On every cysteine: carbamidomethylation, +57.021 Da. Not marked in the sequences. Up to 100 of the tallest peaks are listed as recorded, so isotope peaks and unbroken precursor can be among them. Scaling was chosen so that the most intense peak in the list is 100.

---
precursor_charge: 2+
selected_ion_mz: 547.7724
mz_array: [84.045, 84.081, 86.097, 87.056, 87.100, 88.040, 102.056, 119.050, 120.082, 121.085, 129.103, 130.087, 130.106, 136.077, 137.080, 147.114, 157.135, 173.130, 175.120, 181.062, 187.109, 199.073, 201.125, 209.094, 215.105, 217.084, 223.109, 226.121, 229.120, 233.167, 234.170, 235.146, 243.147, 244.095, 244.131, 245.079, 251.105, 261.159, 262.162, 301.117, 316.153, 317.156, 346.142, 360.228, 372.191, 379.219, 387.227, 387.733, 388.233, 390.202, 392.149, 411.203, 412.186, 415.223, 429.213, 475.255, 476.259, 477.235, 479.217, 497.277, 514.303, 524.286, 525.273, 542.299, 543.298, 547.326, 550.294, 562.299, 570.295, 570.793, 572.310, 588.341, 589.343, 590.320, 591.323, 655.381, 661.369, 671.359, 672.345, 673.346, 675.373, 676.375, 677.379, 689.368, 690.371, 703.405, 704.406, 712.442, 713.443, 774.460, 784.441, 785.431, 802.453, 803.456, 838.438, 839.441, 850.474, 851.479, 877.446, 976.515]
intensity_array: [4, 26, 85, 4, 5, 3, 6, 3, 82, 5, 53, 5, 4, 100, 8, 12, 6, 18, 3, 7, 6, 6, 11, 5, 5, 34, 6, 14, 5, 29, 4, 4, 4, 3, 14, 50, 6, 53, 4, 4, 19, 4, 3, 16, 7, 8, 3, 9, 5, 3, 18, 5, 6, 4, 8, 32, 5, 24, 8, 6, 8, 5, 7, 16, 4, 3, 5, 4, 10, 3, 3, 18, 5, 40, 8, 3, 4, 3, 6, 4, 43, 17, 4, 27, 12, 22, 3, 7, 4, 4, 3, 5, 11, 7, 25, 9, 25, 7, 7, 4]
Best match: (+42.01)-SDFLADRTK [probable, 90%]
Mods: acetylation on the N-terminus
Precursor mass error: -9.3 ppm
Bonds covered: 4 of 8
Neutral mass: 1093.530 Da
Assignments: 147.114 y1 +K, 590.320 y5, 703.405 y6 +L, 850.474 y7 +F, 245.079 b2 +(+42.01)-SD, 392.149 b3 +F, 129.103 y1-H2O, 130.087 y1-NH3, 387.227 y3-NH3, 572.310 y5-H2O, 102.056 a1, 217.084 a2, 84.081 imm K-NH3, 86.097 imm L/I, 88.040 imm D, 120.082 imm F, 87.100 imm L/I+i, 121.085 imm F+i, 130.106 y1-H2O+i, 591.323 y5+i, 704.406 y6+i, 851.479 y7+i

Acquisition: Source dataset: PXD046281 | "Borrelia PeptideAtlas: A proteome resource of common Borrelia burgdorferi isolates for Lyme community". Biological source: Borreliella burgdorferi.